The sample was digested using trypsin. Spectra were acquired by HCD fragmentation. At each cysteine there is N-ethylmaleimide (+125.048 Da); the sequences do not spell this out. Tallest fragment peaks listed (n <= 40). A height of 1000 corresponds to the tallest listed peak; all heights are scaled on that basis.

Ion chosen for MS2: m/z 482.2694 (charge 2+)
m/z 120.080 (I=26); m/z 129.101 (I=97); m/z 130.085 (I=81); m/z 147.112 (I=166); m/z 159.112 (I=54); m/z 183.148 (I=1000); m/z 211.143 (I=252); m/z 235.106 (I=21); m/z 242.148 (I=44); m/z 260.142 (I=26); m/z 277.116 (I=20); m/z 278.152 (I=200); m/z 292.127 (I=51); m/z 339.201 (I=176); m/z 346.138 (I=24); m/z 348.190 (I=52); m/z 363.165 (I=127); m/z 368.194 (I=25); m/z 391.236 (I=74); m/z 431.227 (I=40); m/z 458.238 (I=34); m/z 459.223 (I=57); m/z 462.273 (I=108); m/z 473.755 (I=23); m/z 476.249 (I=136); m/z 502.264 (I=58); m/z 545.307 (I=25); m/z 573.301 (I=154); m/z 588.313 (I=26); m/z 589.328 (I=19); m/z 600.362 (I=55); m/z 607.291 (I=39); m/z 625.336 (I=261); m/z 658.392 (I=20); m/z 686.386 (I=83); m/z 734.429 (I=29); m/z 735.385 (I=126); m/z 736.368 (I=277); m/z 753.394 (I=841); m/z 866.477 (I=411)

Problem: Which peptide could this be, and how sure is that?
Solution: PIQYAIMK
Estimated confidence: 99%

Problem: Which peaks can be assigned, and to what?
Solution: a2+ (183.15) | y6+ (753.39) | y7+ (866.48) | y6-NH3+ (736.37) | y5+ (625.34) | b2+ (211.14) | y2+ (278.15) | b3+ (339.20) | y1+ (147.11) | b5+ (573.30) | int. IQYA (476.25) | int. QYA (363.17) | y4+ (462.27) | y1-H2O+ (129.10) | b6+ (686.39) | y1-NH3+ (130.09) | y3+ (391.24) | b4+ (502.26) | int. YAI (348.19) | int. QY (292.13) | int. IQ (242.15) | y2-H2O+ (260.14) | a5+ (545.31) | parent-NH3++ (473.76) | int. YA (235.11) | a6+ (658.39)